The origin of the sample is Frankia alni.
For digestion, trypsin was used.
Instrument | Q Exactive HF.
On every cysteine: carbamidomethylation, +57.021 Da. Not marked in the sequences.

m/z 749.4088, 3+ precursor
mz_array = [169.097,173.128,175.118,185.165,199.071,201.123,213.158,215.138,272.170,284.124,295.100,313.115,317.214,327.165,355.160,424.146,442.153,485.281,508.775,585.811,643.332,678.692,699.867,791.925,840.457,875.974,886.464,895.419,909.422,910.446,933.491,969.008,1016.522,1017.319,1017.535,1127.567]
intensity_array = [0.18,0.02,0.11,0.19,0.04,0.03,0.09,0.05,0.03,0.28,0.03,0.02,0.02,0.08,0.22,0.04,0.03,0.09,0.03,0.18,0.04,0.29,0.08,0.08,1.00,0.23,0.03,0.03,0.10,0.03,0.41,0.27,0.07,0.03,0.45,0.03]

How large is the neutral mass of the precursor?
Subtract 1.00728 from the m/z and multiply the result by 3: 2245.205 Da.

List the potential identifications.
IVPADAPAILDGERLTEPAAAR [near certain, 99%]

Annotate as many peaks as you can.
169.097 internal-PA | 175.118 y1 | 185.165 a2 | 213.158 b2 | 215.138 internal-LT | 284.124 internal-PAD | 355.160 internal-PADA | 485.281 y5 | 585.811 y11^2+ | 643.332 y12^2+ | 678.692 y20^3+ | 699.867 y13^2+ | 791.925 y15^2+ | 840.457 y16^2+ | 875.974 y17^2+ | 933.491 y18^2+ | 969.008 y19^2+ | 1017.535 y20^2+